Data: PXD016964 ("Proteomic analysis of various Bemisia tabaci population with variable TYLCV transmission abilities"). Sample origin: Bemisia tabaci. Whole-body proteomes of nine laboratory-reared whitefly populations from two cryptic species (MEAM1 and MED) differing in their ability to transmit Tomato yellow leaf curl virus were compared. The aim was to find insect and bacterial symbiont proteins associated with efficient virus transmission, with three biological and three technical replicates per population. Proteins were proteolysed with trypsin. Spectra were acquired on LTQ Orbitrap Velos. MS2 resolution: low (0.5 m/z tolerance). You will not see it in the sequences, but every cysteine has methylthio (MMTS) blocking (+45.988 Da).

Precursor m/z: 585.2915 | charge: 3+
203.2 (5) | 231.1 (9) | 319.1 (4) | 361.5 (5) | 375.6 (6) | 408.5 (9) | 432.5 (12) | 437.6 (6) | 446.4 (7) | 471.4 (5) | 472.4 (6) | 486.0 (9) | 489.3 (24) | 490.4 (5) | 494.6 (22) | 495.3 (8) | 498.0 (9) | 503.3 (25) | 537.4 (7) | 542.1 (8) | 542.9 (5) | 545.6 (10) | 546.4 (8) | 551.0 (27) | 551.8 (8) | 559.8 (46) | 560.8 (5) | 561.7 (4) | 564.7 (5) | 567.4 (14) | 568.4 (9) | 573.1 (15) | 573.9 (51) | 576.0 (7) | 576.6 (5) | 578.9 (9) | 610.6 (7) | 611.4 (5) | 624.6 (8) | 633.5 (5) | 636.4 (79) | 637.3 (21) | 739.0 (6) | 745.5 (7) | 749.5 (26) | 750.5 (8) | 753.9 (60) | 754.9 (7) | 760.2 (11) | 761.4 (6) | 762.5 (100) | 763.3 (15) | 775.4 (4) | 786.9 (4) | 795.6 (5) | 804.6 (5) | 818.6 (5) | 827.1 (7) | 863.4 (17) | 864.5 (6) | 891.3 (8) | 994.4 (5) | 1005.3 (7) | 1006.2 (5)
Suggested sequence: TEYHTQMNLFQTLK, 99%
Modified residues: none
Formula: C78H120N20O24S
Calculated monoisotopic mass: 1752.8505 Da
Precursor error: +1.2 ppm
Cleavages seen: 8 of 13
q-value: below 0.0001
Source protein: Uncharacterized protein (BEMITA_LOCUS12434, A0A9P0AL26)
Organism: Bemisia tabaci
Residues whose order the peaks leave open: Y3-Q6, Q11-L13
Peak labels: 203.2: a2, 231.1: b2, 432.5: y7++, 446.4: b7++, 489.3: y4, 490.4: y4 isotope, 498.0: y8++, 503.3: b8++, 559.8: b9++, 633.5: b10++, 636.4: y5, 637.3: y5 isotope, 749.5: y6, 750.5: y6 isotope, 760.2: b6, 761.4: b6 isotope, 762.5: y12++, 804.6: b13++, 827.1: y13++, 863.4: y7, 864.5: y7 isotope, 891.3: b7, 1005.3: b8, 1006.2: b8 isotope